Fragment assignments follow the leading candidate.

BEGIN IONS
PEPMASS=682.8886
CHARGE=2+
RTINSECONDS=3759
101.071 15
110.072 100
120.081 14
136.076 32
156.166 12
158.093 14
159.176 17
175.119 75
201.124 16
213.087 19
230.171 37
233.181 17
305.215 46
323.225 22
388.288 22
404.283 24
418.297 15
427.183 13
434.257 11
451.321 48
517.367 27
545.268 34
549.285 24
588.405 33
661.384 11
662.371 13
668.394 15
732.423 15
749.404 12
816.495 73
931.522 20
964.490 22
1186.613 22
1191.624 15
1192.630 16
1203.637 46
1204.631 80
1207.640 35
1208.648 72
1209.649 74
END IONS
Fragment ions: 175.12 = y1 +R, 816.50 = y7, 931.52 = y8 +D, 434.26 = b1 +[+304.2071]-E, 549.29 = b2 +D, 662.37 = b3 +L, 749.40 = b4 +S, 964.49 = b6 +SQ, 158.09 = y1-NH3, 101.07 = Q immonium, 305.22 = tag ion
Peptide: [+304.2071]-EDLSSQLLR (almost certain, 99%)
Modified residues: a TMTpro tag on the N-terminus
Chemical formula: C52[13C]7H102N14[15N]2O20
Theoretical neutral mass: 1363.7632 Da
Backbone bonds with an ion: 6 of 8
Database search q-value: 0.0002
From protein: Golgin subfamily A member 1 (GOLGA1, Q92805)
Protein positions: 54-62
Observed mass: 1363.763 Da
Order not shown by the fragments: S5-Q6

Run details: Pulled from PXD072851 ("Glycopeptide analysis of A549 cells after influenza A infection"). Proteins were subjected to digestion with trypsin. Fragmented using HCD.